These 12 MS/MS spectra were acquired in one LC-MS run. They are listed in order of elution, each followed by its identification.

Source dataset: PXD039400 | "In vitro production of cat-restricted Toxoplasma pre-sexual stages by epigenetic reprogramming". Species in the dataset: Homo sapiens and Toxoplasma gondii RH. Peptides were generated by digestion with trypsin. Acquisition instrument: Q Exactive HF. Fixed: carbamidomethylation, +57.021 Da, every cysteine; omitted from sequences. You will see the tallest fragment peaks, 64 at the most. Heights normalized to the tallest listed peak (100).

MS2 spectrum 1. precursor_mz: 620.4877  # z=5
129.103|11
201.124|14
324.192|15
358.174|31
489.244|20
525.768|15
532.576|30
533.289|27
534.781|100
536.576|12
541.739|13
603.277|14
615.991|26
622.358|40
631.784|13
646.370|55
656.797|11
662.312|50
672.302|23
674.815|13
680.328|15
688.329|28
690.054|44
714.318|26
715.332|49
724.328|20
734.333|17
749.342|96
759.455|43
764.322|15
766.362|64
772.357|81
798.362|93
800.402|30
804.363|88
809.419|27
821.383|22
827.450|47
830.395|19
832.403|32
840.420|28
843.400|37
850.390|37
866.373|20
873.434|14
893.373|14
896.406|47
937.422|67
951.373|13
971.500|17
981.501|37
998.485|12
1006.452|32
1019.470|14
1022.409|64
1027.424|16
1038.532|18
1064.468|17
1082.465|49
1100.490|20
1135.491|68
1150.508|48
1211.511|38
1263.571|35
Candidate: EVLAYREDEEEKPAEVEGESEM[Oxidation]KEEK 90%
PTMs: oxidation on M22
Calculated mass: 3097.3921 Da
Precursor error: +3.2 ppm
Intensity explained: 26%
From protein: Putative minor histocompatibility antigen h13 (TGRH88_040810, A0A7J6K0V6)
Location: 389-414
Order not shown by the fragments: E1-K12, P13-A14, E15-V16, G18-E19, S20-E21, K23-K26
Matched peaks:
129.103|11 <y1-H2O>
201.124|14 <a2>
324.192|15 <b3-H2O>
358.174|31 <?>
489.244|20 <?>
525.768|15 <?>
532.576|30 <?>
533.289|27 <y4>
534.781|100 <?>
536.576|12 <y14^3>
541.739|13 <y9^2>
603.277|14 <?>
615.991|26 <?>
622.358|40 <?>
631.784|13 <?>
646.370|55 <?>
656.797|11 <?>
662.312|50 <y5-H2O>
672.302|23 <?>
674.815|13 <?>
680.328|15 <y5>
688.329|28 <?>
690.054|44 <?>
714.318|26 <?>
715.332|49 <?>
724.328|20 <?>
734.333|17 <?>
749.342|96 <?>
759.455|43 <?>
764.322|15 <?>
766.362|64 <?>
772.357|81 <y14-CH4SO^2>
798.362|93 <?>
800.402|30 <?>
804.363|88 <y14^2>
809.419|27 <?>
821.383|22 <b14-H2O^2>
827.450|47 <?>
830.395|19 <b14^2>
832.403|32 <y7-CH4SO>
840.420|28 <?>
843.400|37 <?>
850.390|37 <?>
866.373|20 <?>
873.434|14 <?>
893.373|14 <?>
896.406|47 <y7>
937.422|67 <?>
951.373|13 <?>
971.500|17 <?>
981.501|37 <?>
998.485|12 <?>
1006.452|32 <?>
1019.470|14 <?>
1022.409|64 <?>
1027.424|16 <?>
1038.532|18 <?>
1064.468|17 <y9-H2O>
1082.465|49 <y9>
1100.490|20 <?>
1135.491|68 <?>
1150.508|48 <?>
1211.511|38 <y10>
1263.571|35 <?>
Likely also present: IPAHQVLYSTSGENASGK (3+, m/z 620.32): b6 646.370, y8 749.342, b7 759.455, y9 850.390, y10 937.422, y11 1100.490

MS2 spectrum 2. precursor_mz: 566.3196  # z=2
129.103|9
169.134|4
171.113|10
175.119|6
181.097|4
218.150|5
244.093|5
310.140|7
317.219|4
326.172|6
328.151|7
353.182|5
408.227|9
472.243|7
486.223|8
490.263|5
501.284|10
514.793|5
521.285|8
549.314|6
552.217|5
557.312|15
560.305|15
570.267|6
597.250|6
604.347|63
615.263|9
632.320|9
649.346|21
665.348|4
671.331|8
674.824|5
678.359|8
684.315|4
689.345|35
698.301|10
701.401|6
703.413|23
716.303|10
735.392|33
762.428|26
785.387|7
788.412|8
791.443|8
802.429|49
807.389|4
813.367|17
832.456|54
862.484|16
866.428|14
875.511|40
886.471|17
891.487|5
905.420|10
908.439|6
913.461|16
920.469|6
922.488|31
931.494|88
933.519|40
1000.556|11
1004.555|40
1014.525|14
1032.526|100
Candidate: QQLLQQFAR 90%
PTMs: none
Calculated mass: 1130.6196 Da
Precursor error: +4.4 ppm
Intensity explained: 14%
From protein: Eukaryotic translation initiation factor 2A (BN1205_044975, V4ZLR9)
Location: 1225-1233
Order not shown by the fragments: Q6-F7
Matched peaks:
129.103|9 <?>
169.134|4 <?>
171.113|10 <?>
175.119|6 <y1>
181.097|4 <?>
218.150|5 <?>
244.093|5 <?>
310.140|7 <?>
317.219|4 <?>
326.172|6 <?>
328.151|7 <?>
353.182|5 <b3-NH3>
408.227|9 <?>
472.243|7 <?>
486.223|8 <?>
490.263|5 <?>
501.284|10 <?>
514.793|5 <?>
521.285|8 <y4>
549.314|6 <?>
552.217|5 <?>
557.312|15 <precursor-H2O^2>
560.305|15 <?>
570.267|6 <?>
597.250|6 <?>
604.347|63 <?>
615.263|9 <?>
632.320|9 <y5-NH3>
649.346|21 <y5>
665.348|4 <?>
671.331|8 <?>
674.824|5 <?>
678.359|8 <?>
684.315|4 <?>
689.345|35 <?>
698.301|10 <?>
701.401|6 <?>
703.413|23 <?>
716.303|10 <?>
735.392|33 <?>
762.428|26 <y6>
785.387|7 <?>
788.412|8 <?>
791.443|8 <?>
802.429|49 <?>
807.389|4 <?>
813.367|17 <?>
832.456|54 <?>
862.484|16 <?>
866.428|14 <?>
875.511|40 <y7>
886.471|17 <b7>
891.487|5 <?>
905.420|10 <?>
908.439|6 <?>
913.461|16 <?>
920.469|6 <?>
922.488|31 <?>
931.494|88 <?>
933.519|40 <?>
1000.556|11 <?>
1004.555|40 <?>
1014.525|14 <?>
1032.526|100 <?>
Likely also present: TPVEVPVGGFK (2+, m/z 565.32): y4 408.227, y6 604.347, y7 703.413, y8 832.456

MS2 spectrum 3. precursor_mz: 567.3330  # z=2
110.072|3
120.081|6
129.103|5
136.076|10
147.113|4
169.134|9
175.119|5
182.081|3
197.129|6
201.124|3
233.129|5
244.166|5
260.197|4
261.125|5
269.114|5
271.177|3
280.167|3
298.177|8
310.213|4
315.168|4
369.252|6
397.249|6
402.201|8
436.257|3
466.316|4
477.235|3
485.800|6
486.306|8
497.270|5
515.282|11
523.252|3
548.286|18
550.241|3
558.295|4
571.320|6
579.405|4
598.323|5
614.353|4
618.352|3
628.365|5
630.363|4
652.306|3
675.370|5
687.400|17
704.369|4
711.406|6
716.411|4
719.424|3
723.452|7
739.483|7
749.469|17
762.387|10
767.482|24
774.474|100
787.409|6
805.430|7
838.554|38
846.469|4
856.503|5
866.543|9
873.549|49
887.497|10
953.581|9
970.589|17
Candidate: YPVSSINIIK 99%
PTMs: none
Calculated mass: 1132.6492 Da
Precursor error: +2.0 ppm
Intensity explained: 41%
From protein: T-complex protein 1 subunit alpha (BN1205_025520, B9PHJ9)
Location: 188-197
Order not shown by the fragments: S4-I8
Matched peaks:
110.072|3 <?>
120.081|6 <?>
129.103|5 <y1-H2O>
136.076|10 <immonium Y>
147.113|4 <y1>
169.134|9 <?>
175.119|5 <?>
182.081|3 <?>
197.129|6 <?>
201.124|3 <?>
233.129|5 <a2>
244.166|5 <?>
260.197|4 <y2>
261.125|5 <b2>
269.114|5 <?>
271.177|3 <?>
280.167|3 <?>
298.177|8 <?>
310.213|4 <?>
315.168|4 <internal SIN>
369.252|6 <?>
397.249|6 <?>
402.201|8 <internal SSIN>
436.257|3 <?>
466.316|4 <?>
477.235|3 <?>
485.800|6 <y9^2>
486.306|8 <?>
497.270|5 <?>
515.282|11 <?>
523.252|3 <?>
548.286|18 <?>
550.241|3 <?>
558.295|4 <?>
571.320|6 <?>
579.405|4 <?>
598.323|5 <internal PVSSIN>
614.353|4 <?>
618.352|3 <?>
628.365|5 <?>
630.363|4 <?>
652.306|3 <?>
675.370|5 <?>
687.400|17 <?>
704.369|4 <?>
711.406|6 <?>
716.411|4 <?>
719.424|3 <?>
723.452|7 <?>
739.483|7 <?>
749.469|17 <?>
762.387|10 <?>
767.482|24 <?>
774.474|100 <y7>
787.409|6 <?>
805.430|7 <?>
838.554|38 <?>
846.469|4 <?>
856.503|5 <y8-NH3>
866.543|9 <?>
873.549|49 <y8>
887.497|10 <?>
953.581|9 <y9-NH3>
970.589|17 <y9>

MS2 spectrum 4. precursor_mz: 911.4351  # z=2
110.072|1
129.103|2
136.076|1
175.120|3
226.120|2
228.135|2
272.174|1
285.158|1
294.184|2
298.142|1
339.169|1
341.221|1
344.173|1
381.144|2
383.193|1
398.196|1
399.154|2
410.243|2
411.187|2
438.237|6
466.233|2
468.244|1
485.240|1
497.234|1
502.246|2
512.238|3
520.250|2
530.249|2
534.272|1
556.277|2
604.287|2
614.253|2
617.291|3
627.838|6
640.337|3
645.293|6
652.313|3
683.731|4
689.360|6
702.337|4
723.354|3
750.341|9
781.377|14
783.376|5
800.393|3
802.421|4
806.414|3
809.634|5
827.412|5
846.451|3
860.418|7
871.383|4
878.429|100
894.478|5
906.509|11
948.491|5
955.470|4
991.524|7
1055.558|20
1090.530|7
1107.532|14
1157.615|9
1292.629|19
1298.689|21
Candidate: EAESLWDIPPESYASK 90%
PTMs: none
Calculated mass: 1820.8469 Da
Precursor error: +4.8 ppm
Intensity explained: 44%
From protein: Hexose transporter 1 (GT1, Q8MUM2)
Location: 14-29
Order not shown by the fragments: E1-L5, W6-D7, P10-S12, Y13-K16
Matched peaks:
110.072|1 <?>
129.103|2 <y1-H2O>
136.076|1 <immonium Y>
175.120|3 <?>
226.120|2 <?>
228.135|2 <?>
272.174|1 <?>
285.158|1 <?>
294.184|2 <?>
298.142|1 <?>
339.169|1 <?>
341.221|1 <?>
344.173|1 <?>
381.144|2 <?>
383.193|1 <?>
398.196|1 <?>
399.154|2 <b4-H2O>
410.243|2 <?>
411.187|2 <internal PPES>
438.237|6 <?>
466.233|2 <?>
468.244|1 <y4>
485.240|1 <?>
497.234|1 <?>
502.246|2 <?>
512.238|3 <b5-H2O>
520.250|2 <?>
530.249|2 <b5>
534.272|1 <?>
556.277|2 <?>
604.287|2 <?>
614.253|2 <?>
617.291|3 <?>
627.838|6 <?>
640.337|3 <?>
645.293|6 <internal PPESYA>
652.313|3 <?>
683.731|4 <?>
689.360|6 <?>
702.337|4 <?>
723.354|3 <?>
750.341|9 <?>
781.377|14 <y7>
783.376|5 <?>
800.393|3 <?>
802.421|4 <?>
806.414|3 <?>
809.634|5 <?>
827.412|5 <?>
846.451|3 <?>
860.418|7 <y8-H2O>
871.383|4 <?>
878.429|100 <y8>
894.478|5 <?>
906.509|11 <?>
948.491|5 <?>
955.470|4 <?>
991.524|7 <y9>
1055.558|20 <?>
1090.530|7 <?>
1107.532|14 <?>
1157.615|9 <?>
1292.629|19 <y11>
1298.689|21 <?>

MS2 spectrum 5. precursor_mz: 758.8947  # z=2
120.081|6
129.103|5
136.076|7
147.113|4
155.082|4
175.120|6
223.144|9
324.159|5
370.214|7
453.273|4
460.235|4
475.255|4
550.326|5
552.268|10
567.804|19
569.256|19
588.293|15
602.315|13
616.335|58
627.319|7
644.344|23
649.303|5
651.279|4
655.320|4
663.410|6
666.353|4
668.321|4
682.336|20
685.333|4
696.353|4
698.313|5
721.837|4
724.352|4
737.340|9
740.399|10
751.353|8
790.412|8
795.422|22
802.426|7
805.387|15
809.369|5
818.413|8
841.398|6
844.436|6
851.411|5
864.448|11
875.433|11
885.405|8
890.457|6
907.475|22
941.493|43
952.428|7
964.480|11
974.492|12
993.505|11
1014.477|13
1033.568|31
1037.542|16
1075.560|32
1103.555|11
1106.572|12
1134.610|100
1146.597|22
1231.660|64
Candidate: GPMPPEILLYDGSK 99%
PTMs: none
Calculated mass: 1515.7643 Da
Precursor error: +6.9 ppm
Intensity explained: 41%
From protein: Eukaryotic translation initiation factor 2A (BN1205_075720, A0A125YPC2)
Location: 335-348
Order not shown by the fragments: G1-P2, E6-I7, Y10-S13
Matched peaks:
120.081|6 <?>
129.103|5 <y1-H2O>
136.076|7 <immonium Y>
147.113|4 <y1>
155.082|4 <b2>
175.120|6 <?>
223.144|9 <?>
324.159|5 <?>
370.214|7 <?>
453.273|4 <internal PEIL>
460.235|4 <?>
475.255|4 <?>
550.326|5 <internal PPEIL>
552.268|10 <?>
567.804|19 <y10^2>
569.256|19 <y5>
588.293|15 <?>
602.315|13 <?>
616.335|58 <y11^2>
627.319|7 <?>
644.344|23 <?>
649.303|5 <?>
651.279|4 <?>
655.320|4 <?>
663.410|6 <internal PPEILL>
666.353|4 <?>
668.321|4 <?>
682.336|20 <y6>
685.333|4 <?>
696.353|4 <?>
698.313|5 <?>
721.837|4 <?>
724.352|4 <?>
737.340|9 <?>
740.399|10 <?>
751.353|8 <?>
790.412|8 <?>
795.422|22 <y7>
802.426|7 <?>
805.387|15 <?>
809.369|5 <?>
818.413|8 <?>
841.398|6 <?>
844.436|6 <?>
851.411|5 <?>
864.448|11 <?>
875.433|11 <?>
885.405|8 <?>
890.457|6 <?>
907.475|22 <?>
941.493|43 <?>
952.428|7 <?>
964.480|11 <?>
974.492|12 <?>
993.505|11 <?>
1014.477|13 <?>
1033.568|31 <?>
1037.542|16 <y9>
1075.560|32 <?>
1103.555|11 <?>
1106.572|12 <?>
1134.610|100 <y10>
1146.597|22 <?>
1231.660|64 <y11>

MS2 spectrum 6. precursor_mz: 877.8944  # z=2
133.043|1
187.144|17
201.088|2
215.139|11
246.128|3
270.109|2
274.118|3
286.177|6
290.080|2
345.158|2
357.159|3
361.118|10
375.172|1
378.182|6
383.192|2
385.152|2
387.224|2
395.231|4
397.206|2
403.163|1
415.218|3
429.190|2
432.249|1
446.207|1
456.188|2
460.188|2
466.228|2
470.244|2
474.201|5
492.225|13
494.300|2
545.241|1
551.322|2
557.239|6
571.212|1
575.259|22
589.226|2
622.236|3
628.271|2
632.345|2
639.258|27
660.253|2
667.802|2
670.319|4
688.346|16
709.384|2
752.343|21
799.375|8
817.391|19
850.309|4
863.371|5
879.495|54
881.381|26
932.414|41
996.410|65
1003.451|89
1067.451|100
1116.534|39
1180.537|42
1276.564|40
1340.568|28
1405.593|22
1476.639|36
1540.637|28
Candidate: TIAECLADEIM[Oxidation]NCAK 99%
PTMs: oxidation on M11
Calculated mass: 1753.7685 Da
Precursor error: +3.3 ppm
Intensity explained: 85%
From protein: 40S ribosomal protein S5, putative (BN1205_102420, B9PPE8)
Location: 156-170
Order not shown by the fragments: T1-I2, C13-K15
Matched peaks:
133.043|1 <immonium C(cam)>
187.144|17 <a2>
201.088|2 <internal AE>
215.139|11 <b2>
246.128|3 <?>
270.109|2 <?>
274.118|3 <?>
286.177|6 <b3>
290.080|2 <internal EC>
345.158|2 <internal CLA>
357.159|3 <?>
361.118|10 <internal AEC>
375.172|1 <internal IM[Oxidation]N>
378.182|6 <y3>
383.192|2 <?>
385.152|2 <internal ECL-H2O>
387.224|2 <a4>
395.231|4 <?>
397.206|2 <b4-H2O>
403.163|1 <internal ECL>
415.218|3 <b4>
429.190|2 <?>
432.249|1 <?>
446.207|1 <?>
456.188|2 <?>
460.188|2 <internal CLAD>
466.228|2 <?>
470.244|2 <?>
474.201|5 <internal IAEC>
492.225|13 <y4>
494.300|2 <?>
545.241|1 <?>
551.322|2 <?>
557.239|6 <b5-H2O>
571.212|1 <?>
575.259|22 <b5>
589.226|2 <?>
622.236|3 <y5-NH3>
628.271|2 <?>
632.345|2 <?>
639.258|27 <y5>
660.253|2 <?>
667.802|2 <?>
670.319|4 <b6-H2O>
688.346|16 <y6-CH4SO>
709.384|2 <?>
752.343|21 <y6>
799.375|8 <?>
817.391|19 <y7-CH4SO>
850.309|4 <?>
863.371|5 <y7-H2O>
879.495|54 <?>
881.381|26 <y7>
932.414|41 <y8-CH4SO>
996.410|65 <y8>
1003.451|89 <b9>
1067.451|100 <y9>
1116.534|39 <b10>
1180.537|42 <y10>
1276.564|40 <y11-CH4SO>
1340.568|28 <y11>
1405.593|22 <?>
1476.639|36 <y13-CH4SO>
1540.637|28 <y13>

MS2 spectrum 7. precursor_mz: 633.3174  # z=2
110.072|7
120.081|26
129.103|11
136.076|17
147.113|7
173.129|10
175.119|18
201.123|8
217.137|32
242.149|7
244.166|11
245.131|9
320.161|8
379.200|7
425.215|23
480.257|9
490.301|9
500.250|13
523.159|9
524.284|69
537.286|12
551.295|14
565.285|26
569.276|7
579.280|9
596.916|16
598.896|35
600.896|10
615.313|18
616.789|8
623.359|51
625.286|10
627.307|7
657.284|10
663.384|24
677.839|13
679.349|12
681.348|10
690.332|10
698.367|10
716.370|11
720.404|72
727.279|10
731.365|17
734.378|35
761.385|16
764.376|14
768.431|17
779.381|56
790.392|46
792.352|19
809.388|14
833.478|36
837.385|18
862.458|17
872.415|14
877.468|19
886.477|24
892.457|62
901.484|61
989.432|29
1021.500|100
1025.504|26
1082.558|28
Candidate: MIELDVWMTK 99%
PTMs: none
Calculated mass: 1264.6196 Da
Precursor error: +0.5 ppm
Intensity explained: 22%
From protein: Glycerophosphodiester phosphodiesterase family protein (BN1205_078070, B9PLI7)
Location: 86-95
Order not shown by the fragments: M1-I2, D5-V6, M8-T9
Matched peaks:
110.072|7 <?>
120.081|26 <?>
129.103|11 <y1-H2O>
136.076|17 <?>
147.113|7 <y1>
173.129|10 <?>
175.119|18 <?>
201.123|8 <?>
217.137|32 <a2>
242.149|7 <?>
244.166|11 <?>
245.131|9 <b2>
320.161|8 <?>
379.200|7 <y3>
425.215|23 <?>
480.257|9 <?>
490.301|9 <?>
500.250|13 <?>
523.159|9 <?>
524.284|69 <?>
537.286|12 <?>
551.295|14 <?>
565.285|26 <y4>
569.276|7 <?>
579.280|9 <?>
596.916|16 <?>
598.896|35 <?>
600.896|10 <?>
615.313|18 <?>
616.789|8 <?>
623.359|51 <?>
625.286|10 <?>
627.307|7 <?>
657.284|10 <?>
663.384|24 <?>
677.839|13 <?>
679.349|12 <?>
681.348|10 <?>
690.332|10 <?>
698.367|10 <?>
716.370|11 <?>
720.404|72 <?>
727.279|10 <?>
731.365|17 <?>
734.378|35 <?>
761.385|16 <?>
764.376|14 <?>
768.431|17 <?>
779.381|56 <y6>
790.392|46 <?>
792.352|19 <?>
809.388|14 <?>
833.478|36 <?>
837.385|18 <?>
862.458|17 <?>
872.415|14 <?>
877.468|19 <?>
886.477|24 <?>
892.457|62 <y7>
901.484|61 <?>
989.432|29 <?>
1021.500|100 <y8>
1025.504|26 <?>
1082.558|28 <?>

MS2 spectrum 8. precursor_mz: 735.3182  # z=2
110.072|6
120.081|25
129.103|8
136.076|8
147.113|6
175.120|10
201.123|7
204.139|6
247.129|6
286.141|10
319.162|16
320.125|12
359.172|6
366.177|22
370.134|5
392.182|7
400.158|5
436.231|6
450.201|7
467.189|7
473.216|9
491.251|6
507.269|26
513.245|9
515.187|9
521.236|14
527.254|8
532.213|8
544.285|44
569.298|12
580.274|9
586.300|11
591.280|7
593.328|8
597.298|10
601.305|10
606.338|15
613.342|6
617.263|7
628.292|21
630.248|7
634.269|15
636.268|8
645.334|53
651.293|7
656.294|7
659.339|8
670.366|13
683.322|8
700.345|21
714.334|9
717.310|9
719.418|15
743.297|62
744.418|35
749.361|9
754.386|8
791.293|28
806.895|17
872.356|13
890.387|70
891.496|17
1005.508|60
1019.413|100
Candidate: VEHFDDFEFGDL 90%
PTMs: none
Calculated mass: 1468.6147 Da
Precursor error: +4.9 ppm
Intensity explained: 27%
From protein: Putative transmembrane protein (BN1205_058770, V5B149)
Location: 926-937
Order not shown by the fragments: V1-H3, F7-E8, F9-G10, D11-L12
Matched peaks:
110.072|6 <immonium H>
120.081|25 <immonium F>
129.103|8 <?>
136.076|8 <?>
147.113|6 <?>
175.120|10 <?>
201.123|7 <a2>
204.139|6 <?>
247.129|6 <y2>
286.141|10 <y3-H2O>
319.162|16 <?>
320.125|12 <internal FGD>
359.172|6 <?>
366.177|22 <b3>
370.134|5 <?>
392.182|7 <?>
400.158|5 <?>
436.231|6 <?>
450.201|7 <?>
467.189|7 <?>
473.216|9 <?>
491.251|6 <?>
507.269|26 <?>
513.245|9 <b4>
515.187|9 <internal HFDD>
521.236|14 <?>
527.254|8 <?>
532.213|8 <?>
544.285|44 <?>
569.298|12 <?>
580.274|9 <?>
586.300|11 <?>
591.280|7 <?>
593.328|8 <?>
597.298|10 <?>
601.305|10 <?>
606.338|15 <?>
613.342|6 <?>
617.263|7 <?>
628.292|21 <?>
630.248|7 <?>
634.269|15 <?>
636.268|8 <?>
645.334|53 <?>
651.293|7 <?>
656.294|7 <?>
659.339|8 <?>
670.366|13 <?>
683.322|8 <?>
700.345|21 <?>
714.334|9 <?>
717.310|9 <?>
719.418|15 <?>
743.297|62 <b6>
744.418|35 <?>
749.361|9 <?>
754.386|8 <?>
791.293|28 <?>
806.895|17 <?>
872.356|13 <b7-H2O>
890.387|70 <?>
891.496|17 <?>
1005.508|60 <?>
1019.413|100 <b8>

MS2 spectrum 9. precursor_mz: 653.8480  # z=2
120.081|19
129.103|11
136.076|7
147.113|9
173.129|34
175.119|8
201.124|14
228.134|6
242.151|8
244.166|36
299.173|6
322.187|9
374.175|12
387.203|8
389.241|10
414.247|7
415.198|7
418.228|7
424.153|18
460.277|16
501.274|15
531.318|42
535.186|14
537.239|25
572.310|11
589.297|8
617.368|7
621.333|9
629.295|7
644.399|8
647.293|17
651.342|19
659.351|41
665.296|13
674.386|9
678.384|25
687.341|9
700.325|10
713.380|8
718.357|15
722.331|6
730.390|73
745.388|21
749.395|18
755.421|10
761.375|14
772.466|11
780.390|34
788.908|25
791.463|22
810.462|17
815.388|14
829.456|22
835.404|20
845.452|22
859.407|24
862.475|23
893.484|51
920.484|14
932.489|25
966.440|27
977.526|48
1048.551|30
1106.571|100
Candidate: TVEGELFAALEK 99%
PTMs: none
Calculated mass: 1305.6816 Da
Precursor error: -0.1 ppm
Intensity explained: 28%
From protein: Pseudouridine synthase (BN1205_087310, V4Z7P8)
Location: 114-125
Order not shown by the fragments: T1-V2, G4-E5, L10-E11
Matched peaks:
120.081|19 <immonium F>
129.103|11 <y1-H2O>
136.076|7 <?>
147.113|9 <y1>
173.129|34 <a2>
175.119|8 <?>
201.124|14 <b2>
228.134|6 <?>
242.151|8 <?>
244.166|36 <?>
299.173|6 <?>
322.187|9 <?>
374.175|12 <?>
387.203|8 <?>
389.241|10 <y3>
414.247|7 <?>
415.198|7 <?>
418.228|7 <?>
424.153|18 <?>
460.277|16 <y4>
501.274|15 <?>
531.318|42 <y5>
535.186|14 <?>
537.239|25 <?>
572.310|11 <?>
589.297|8 <?>
617.368|7 <?>
621.333|9 <?>
629.295|7 <?>
644.399|8 <?>
647.293|17 <?>
651.342|19 <?>
659.351|41 <?>
665.296|13 <?>
674.386|9 <?>
678.384|25 <y6>
687.341|9 <?>
700.325|10 <?>
713.380|8 <?>
718.357|15 <?>
722.331|6 <?>
730.390|73 <?>
745.388|21 <?>
749.395|18 <?>
755.421|10 <?>
761.375|14 <?>
772.466|11 <?>
780.390|34 <?>
788.908|25 <?>
791.463|22 <y7>
810.462|17 <?>
815.388|14 <?>
829.456|22 <?>
835.404|20 <?>
845.452|22 <?>
859.407|24 <?>
862.475|23 <?>
893.484|51 <?>
920.484|14 <?>
932.489|25 <?>
966.440|27 <?>
977.526|48 <y9>
1048.551|30 <?>
1106.571|100 <y10>

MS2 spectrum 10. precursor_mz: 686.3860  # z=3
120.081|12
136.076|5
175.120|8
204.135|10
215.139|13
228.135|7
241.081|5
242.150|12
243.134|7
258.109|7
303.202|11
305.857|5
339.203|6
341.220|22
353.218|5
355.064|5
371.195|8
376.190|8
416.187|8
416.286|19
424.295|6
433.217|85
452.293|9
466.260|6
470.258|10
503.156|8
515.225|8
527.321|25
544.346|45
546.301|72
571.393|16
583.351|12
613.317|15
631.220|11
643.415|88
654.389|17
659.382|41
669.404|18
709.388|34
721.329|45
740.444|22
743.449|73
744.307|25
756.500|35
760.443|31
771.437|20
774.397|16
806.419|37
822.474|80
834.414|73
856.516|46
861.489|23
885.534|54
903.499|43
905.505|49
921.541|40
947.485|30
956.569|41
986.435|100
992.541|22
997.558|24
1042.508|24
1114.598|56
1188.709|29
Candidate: VPAAIQELVSTSTTLLGSGGR 90%
PTMs: none
Calculated mass: 2056.1164 Da
Precursor error: +9.6 ppm
Intensity explained: 27%
From protein: Zinc finger (CCCH type) motif-containing protein (BN1205_071440, B9QM08)
Location: 586-606
Order not shown by the fragments: V1-A4, Q6-E7, S10-S12, S18-G20
Matched peaks:
120.081|12 <?>
136.076|5 <?>
175.120|8 <y1>
204.135|10 <?>
215.139|13 <?>
228.135|7 <?>
241.081|5 <?>
242.150|12 <?>
243.134|7 <?>
258.109|7 <?>
303.202|11 <?>
305.857|5 <?>
339.203|6 <b4>
341.220|22 <?>
353.218|5 <internal PAAI>
355.064|5 <?>
371.195|8 <internal IQE>
376.190|8 <y4>
416.187|8 <y5-NH3>
416.286|19 <?>
424.295|6 <a5>
433.217|85 <y5>
452.293|9 <b5>
466.260|6 <?>
470.258|10 <internal QELV>
503.156|8 <?>
515.225|8 <?>
527.321|25 <?>
544.346|45 <?>
546.301|72 <y6>
571.393|16 <?>
583.351|12 <?>
613.317|15 <?>
631.220|11 <?>
643.415|88 <?>
654.389|17 <?>
659.382|41 <y7>
669.404|18 <?>
709.388|34 <b7>
721.329|45 <?>
740.444|22 <?>
743.449|73 <?>
744.307|25 <?>
756.500|35 <?>
760.443|31 <y8>
771.437|20 <?>
774.397|16 <?>
806.419|37 <?>
822.474|80 <b8>
834.414|73 <?>
856.516|46 <?>
861.489|23 <y9>
885.534|54 <?>
903.499|43 <?>
905.505|49 <?>
921.541|40 <b9>
947.485|30 <?>
956.569|41 <?>
986.435|100 <?>
992.541|22 <?>
997.558|24 <?>
1042.508|24 <?>
1114.598|56 <?>
1188.709|29 <?>

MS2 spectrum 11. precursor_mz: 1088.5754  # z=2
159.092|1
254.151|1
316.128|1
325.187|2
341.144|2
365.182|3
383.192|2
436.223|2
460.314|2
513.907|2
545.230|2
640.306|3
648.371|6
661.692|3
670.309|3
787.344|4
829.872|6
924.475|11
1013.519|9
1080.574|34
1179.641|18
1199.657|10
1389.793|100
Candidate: EALSAWEPLVGVFEGMTVLK 90%
PTMs: none
Calculated mass: 2175.1286 Da
Precursor error: +3.5 ppm
Intensity explained: 78%
From protein: Myosin-D (Q9XYF6)
Location: 771-790
Order not shown by the fragments: E1-E7, P8-L9, G11-V12, F13-E14, G15-M16, T17-K20
Matched peaks:
159.092|1 <immonium W>
254.151|1 <?>
316.128|1 <internal WE>
325.187|2 <?>
341.144|2 <?>
365.182|3 <?>
383.192|2 <b4-H2O>
436.223|2 <?>
460.314|2 <y4>
513.907|2 <?>
545.230|2 <?>
640.306|3 <b6-H2O>
648.371|6 <y6>
661.692|3 <?>
670.309|3 <?>
787.344|4 <?>
829.872|6 <?>
924.475|11 <y8>
1013.519|9 <?>
1080.574|34 <y10>
1179.641|18 <y11>
1199.657|10 <?>
1389.793|100 <y13>

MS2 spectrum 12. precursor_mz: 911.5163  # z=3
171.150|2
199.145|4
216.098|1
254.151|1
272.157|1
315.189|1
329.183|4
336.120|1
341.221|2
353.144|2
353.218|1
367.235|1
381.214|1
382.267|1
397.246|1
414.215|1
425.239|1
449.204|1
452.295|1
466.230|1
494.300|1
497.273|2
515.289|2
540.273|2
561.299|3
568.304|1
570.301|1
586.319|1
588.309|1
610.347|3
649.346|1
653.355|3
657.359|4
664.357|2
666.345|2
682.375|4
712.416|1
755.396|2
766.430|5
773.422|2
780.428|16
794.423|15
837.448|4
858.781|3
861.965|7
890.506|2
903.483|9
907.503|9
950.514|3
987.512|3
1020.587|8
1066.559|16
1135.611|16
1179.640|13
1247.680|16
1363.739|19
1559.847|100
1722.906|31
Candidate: VVLASVTNLLYPVDIDLIHYLFSK 90%
PTMs: none
Calculated mass: 2731.5200 Da
Precursor error: +2.6 ppm
Intensity explained: 69%
From protein: Polypyrimidine track-binding protein, putative (BN1205_084070, B9PTG9)
Location: 15-38
Order not shown by the fragments: L3-L10, P12-V13, D14-I15, F22-K24
Matched peaks:
171.150|2 <a2>
199.145|4 <b2>
216.098|1 <internal TN>
254.151|1 <?>
272.157|1 <?>
315.189|1 <?>
329.183|4 <y5^2>
336.120|1 <?>
341.221|2 <internal NLL>
353.144|2 <?>
353.218|1 <?>
367.235|1 <?>
381.214|1 <y3>
382.267|1 <?>
397.246|1 <?>
414.215|1 <internal IHY>
425.239|1 <internal PVDI>
449.204|1 <?>
452.295|1 <b5-H2O>
466.230|1 <?>
494.300|1 <y4>
497.273|2 <?>
515.289|2 <?>
540.273|2 <?>
561.299|3 <?>
568.304|1 <y9^2>
570.301|1 <?>
586.319|1 <?>
588.309|1 <?>
610.347|3 <?>
649.346|1 <?>
653.355|3 <internal PVDIDL>
657.359|4 <y5>
664.357|2 <?>
666.345|2 <?>
682.375|4 <y11^2>
712.416|1 <?>
755.396|2 <?>
766.430|5 <?>
773.422|2 <?>
780.428|16 <y13^2>
794.423|15 <y6>
837.448|4 <?>
858.781|3 <?>
861.965|7 <y14^2>
890.506|2 <?>
903.483|9 <?>
907.503|9 <y7>
950.514|3 <?>
987.512|3 <?>
1020.587|8 <y8>
1066.559|16 <?>
1135.611|16 <y9>
1179.640|13 <?>
1247.680|16 <?>
1363.739|19 <y11>
1559.847|100 <y13>
1722.906|31 <y14>